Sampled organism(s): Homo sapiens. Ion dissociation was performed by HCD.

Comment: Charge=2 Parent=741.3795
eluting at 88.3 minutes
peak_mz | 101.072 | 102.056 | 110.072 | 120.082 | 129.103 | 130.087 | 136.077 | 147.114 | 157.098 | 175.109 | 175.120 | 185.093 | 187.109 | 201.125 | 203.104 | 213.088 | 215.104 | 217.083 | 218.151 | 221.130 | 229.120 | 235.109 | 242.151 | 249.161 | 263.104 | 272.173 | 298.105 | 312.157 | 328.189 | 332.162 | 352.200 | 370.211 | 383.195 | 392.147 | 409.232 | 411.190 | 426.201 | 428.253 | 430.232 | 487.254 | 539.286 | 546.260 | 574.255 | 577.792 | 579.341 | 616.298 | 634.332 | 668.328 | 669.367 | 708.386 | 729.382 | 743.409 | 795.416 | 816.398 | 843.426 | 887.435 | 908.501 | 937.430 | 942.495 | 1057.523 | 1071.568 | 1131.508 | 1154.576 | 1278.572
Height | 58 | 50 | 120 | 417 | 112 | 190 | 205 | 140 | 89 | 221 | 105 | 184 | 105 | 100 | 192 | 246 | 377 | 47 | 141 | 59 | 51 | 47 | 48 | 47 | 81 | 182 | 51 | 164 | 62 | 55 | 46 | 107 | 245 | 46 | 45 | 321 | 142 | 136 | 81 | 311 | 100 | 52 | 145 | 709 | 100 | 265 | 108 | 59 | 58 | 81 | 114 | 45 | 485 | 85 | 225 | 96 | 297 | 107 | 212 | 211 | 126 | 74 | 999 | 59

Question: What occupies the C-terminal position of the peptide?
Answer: Lysine, K.

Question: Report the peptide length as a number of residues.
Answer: It has 14 residues.

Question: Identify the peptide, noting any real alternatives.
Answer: VDIPDVNIEGPDAK, probability 99%

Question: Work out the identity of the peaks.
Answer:
* 102.056 = immonium E
* 129.103 = y1-H2O
* 130.087 = y1-NH3
* 147.114 = y1
* 185.093 = int. PD-CO
* 187.109 = a2
* 201.125 = y2-NH3
* 213.088 = int. PD
* 215.104 = b2
* 218.151 = y2
* 229.120 = int. DI
* 312.157 = int. PDV
* 328.189 = b3
* 426.201 = int. PDVN
* 430.232 = y4
* 487.254 = y5
* 539.286 = int. PDVNI
* 577.792 = y11++
* 616.298 = y6
* 634.332 = y12++
* 668.328 = int. PDVNIE
* 729.382 = y7
* 843.426 = y8
* 942.495 = y9
* 1057.523 = y10
* 1154.576 = y11